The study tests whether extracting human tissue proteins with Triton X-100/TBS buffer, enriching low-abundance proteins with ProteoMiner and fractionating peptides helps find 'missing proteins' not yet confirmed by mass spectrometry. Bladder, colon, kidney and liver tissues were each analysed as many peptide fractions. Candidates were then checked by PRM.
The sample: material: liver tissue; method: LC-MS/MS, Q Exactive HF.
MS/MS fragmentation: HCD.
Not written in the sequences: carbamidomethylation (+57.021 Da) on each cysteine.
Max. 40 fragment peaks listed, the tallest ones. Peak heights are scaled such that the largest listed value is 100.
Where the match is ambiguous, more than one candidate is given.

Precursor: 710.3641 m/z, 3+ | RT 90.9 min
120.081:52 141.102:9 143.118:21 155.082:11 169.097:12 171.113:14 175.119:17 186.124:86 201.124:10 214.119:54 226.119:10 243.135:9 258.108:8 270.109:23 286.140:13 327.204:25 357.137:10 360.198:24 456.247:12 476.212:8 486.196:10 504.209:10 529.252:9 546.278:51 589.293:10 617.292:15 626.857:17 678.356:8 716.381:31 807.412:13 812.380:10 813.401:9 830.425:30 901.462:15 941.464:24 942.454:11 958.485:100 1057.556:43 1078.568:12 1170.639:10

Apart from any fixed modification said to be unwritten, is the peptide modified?
No modification to report.

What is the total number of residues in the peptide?
It has 20 residues.

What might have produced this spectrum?
1. NVLEPGDSFLVGANGIWGQR (prob. 0.99)

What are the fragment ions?
immonium F = 120.081, internal GI-CO = 143.118, internal PG = 155.082, internal GI = 171.113, y1 = 175.119, a2 = 186.124, b2 = 214.119, internal LE = 243.135, internal PGD = 270.109, b3 = 327.204, y3 = 360.198, b4 = 456.247, internal PGDSF = 504.209, y4-NH3 = 529.252, y4 = 546.278, internal PGDSFL = 617.292, y6 = 716.381, b8 = 812.380, y7-NH3 = 813.401, y7 = 830.425, y8 = 901.462, y9-NH3 = 941.464, y9 = 958.485, y10 = 1057.556, y11 = 1170.639